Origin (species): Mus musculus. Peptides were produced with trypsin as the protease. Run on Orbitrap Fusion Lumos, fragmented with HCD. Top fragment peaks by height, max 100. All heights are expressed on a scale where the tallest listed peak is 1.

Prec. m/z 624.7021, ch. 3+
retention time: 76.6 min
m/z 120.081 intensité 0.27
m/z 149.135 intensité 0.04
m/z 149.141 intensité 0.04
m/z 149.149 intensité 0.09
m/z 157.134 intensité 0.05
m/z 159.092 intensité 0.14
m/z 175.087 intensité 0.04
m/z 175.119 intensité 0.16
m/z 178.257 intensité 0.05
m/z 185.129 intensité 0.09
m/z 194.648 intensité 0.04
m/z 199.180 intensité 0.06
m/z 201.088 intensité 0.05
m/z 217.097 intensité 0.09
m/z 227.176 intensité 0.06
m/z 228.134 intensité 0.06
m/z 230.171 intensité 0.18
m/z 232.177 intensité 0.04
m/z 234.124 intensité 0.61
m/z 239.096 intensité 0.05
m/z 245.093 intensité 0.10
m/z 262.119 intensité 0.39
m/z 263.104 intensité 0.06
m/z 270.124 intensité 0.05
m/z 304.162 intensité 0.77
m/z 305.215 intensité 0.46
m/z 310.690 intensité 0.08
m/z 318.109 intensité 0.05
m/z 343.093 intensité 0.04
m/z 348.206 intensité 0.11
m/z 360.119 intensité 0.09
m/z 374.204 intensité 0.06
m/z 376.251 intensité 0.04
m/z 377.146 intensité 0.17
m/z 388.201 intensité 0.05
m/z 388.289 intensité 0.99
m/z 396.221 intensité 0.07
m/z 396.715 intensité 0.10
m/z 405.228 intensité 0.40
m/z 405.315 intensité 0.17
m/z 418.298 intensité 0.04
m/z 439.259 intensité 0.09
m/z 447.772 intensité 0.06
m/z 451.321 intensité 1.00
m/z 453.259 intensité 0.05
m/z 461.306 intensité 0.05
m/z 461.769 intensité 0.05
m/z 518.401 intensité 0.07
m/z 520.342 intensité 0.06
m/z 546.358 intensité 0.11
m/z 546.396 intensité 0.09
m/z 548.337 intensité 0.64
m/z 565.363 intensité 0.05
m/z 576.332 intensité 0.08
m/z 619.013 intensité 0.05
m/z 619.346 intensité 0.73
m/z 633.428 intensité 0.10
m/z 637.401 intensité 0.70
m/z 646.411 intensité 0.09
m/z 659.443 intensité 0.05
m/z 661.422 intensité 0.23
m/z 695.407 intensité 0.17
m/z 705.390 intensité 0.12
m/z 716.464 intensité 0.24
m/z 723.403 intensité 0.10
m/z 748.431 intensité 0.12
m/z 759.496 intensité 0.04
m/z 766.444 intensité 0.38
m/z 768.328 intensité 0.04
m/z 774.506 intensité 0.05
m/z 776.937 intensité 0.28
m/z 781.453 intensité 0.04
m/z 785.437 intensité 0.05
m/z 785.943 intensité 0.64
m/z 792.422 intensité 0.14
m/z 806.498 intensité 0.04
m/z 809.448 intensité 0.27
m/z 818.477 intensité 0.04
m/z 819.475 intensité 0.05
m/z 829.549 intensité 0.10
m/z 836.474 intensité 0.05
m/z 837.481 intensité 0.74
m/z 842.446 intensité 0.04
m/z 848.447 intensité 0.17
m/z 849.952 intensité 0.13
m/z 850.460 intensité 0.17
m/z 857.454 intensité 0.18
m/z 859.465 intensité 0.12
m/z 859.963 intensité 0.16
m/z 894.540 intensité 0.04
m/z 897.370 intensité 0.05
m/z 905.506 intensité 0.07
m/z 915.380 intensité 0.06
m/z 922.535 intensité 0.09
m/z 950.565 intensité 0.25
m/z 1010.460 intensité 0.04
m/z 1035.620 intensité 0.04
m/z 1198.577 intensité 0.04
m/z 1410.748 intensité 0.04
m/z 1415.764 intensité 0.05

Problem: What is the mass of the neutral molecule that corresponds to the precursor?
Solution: First m/z − 1.00728, then × 3: 1871.084 Da.

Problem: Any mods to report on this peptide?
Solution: Yes, record a TMTpro tag on K4 and a TMTpro tag on K10.

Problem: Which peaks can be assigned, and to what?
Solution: imm F = 120.081, imm W = 159.092, a2 = 234.124, b2-NH3 = 245.093, b2 = 262.119, tag ion = 305.215, y2-NH3 2+ = 310.690, b3-NH3 = 360.119, b3 = 377.146, b4-H2O 2+ = 396.221, b4-NH3 2+ = 396.715, b4 2+ = 405.228, y1 = 451.321, b5-NH3 2+ = 453.259, b5 2+ = 461.769, y2 = 637.401, int DK(tmtpro)I = 661.422, int FDK(tmtpro) = 695.407, y3-H2O = 748.431, y3 = 766.444, int DK(tmtpro)IL = 774.506, a4 = 781.453, b4-NH3 = 792.422, b4 = 809.448, y4-H2O = 819.475, y4 = 837.481, a5 = 894.540, b5-NH3 = 905.506, b5 = 922.535, y5 = 950.565, b6 = 1035.620

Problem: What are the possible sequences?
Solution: NFDK(tmtpro)ILAEWK(tmtpro)
P(correct): 0.99